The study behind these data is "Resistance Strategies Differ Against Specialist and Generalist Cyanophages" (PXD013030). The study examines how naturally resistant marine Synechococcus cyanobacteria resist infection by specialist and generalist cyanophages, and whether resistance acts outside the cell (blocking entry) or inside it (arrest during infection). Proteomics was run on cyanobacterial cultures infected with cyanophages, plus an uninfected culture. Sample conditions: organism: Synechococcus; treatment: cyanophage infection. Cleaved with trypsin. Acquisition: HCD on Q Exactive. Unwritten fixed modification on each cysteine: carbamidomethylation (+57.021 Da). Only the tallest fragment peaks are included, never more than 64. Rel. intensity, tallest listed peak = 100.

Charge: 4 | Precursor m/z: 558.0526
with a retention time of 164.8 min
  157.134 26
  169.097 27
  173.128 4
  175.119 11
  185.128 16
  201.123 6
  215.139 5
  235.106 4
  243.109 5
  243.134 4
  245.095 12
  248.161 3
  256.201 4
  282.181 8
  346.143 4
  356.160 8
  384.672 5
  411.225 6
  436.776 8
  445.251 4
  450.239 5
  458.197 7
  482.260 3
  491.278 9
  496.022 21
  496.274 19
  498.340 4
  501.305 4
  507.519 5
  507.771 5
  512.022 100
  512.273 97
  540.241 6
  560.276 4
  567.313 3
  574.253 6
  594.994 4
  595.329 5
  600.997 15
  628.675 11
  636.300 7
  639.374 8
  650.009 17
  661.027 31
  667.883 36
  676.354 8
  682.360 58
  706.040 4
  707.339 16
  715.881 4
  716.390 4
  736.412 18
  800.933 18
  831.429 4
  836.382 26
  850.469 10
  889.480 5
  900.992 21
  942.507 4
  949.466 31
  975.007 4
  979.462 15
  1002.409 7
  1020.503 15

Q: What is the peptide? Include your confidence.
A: LAPM[+15.9949]TVEHGYLEFARPILR, 99%

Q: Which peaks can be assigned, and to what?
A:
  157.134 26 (a2)
  169.097 27 (?)
  173.128 4 (?)
  175.119 11 (y1)
  185.128 16 (b2)
  201.123 6 (?)
  215.139 5 (?)
  235.106 4 (?)
  243.109 5 (?)
  243.134 4 (?)
  245.095 12 (?)
  248.161 3 (?)
  256.201 4 (?)
  282.181 8 (b3)
  346.143 4 (int. PM[+15.9949]T)
  356.160 8 (?)
  384.672 5 (?)
  411.225 6 (?)
  436.776 8 (y7^2)
  445.251 4 (?)
  450.239 5 (?)
  458.197 7 (?)
  482.260 3 (?)
  491.278 9 (y12^3)
  496.022 21 (?)
  496.274 19 (?)
  498.340 4 (y4)
  501.305 4 (?)
  507.519 5 (?)
  507.771 5 (?)
  512.022 100 (y17^4)
  512.273 97 (y17^4 iso1)
  540.241 6 (?)
  560.276 4 (?)
  567.313 3 (y14^3)
  574.253 6 (int. PM[+15.9949]TVE)
  594.994 4 (?)
  595.329 5 (?)
  600.997 15 (y15^3)
  628.675 11 (?)
  636.300 7 (?)
  639.374 8 (y10^2)
  650.009 17 (y16^3)
  661.027 31 (?)
  667.883 36 (y11^2)
  676.354 8 (?)
  682.360 58 (y17^3)
  706.040 4 (y18^3)
  707.339 16 (?)
  715.881 4 (?)
  716.390 4 (?)
  736.412 18 (y12^2)
  800.933 18 (y13^2)
  831.429 4 (?)
  836.382 26 (?)
  850.469 10 (y14^2)
  889.480 5 (?)
  900.992 21 (y15^2)
  942.507 4 (?)
  949.466 31 (?)
  975.007 4 (?)
  979.462 15 (?)
  1002.409 7 (?)
  1020.503 15 (?)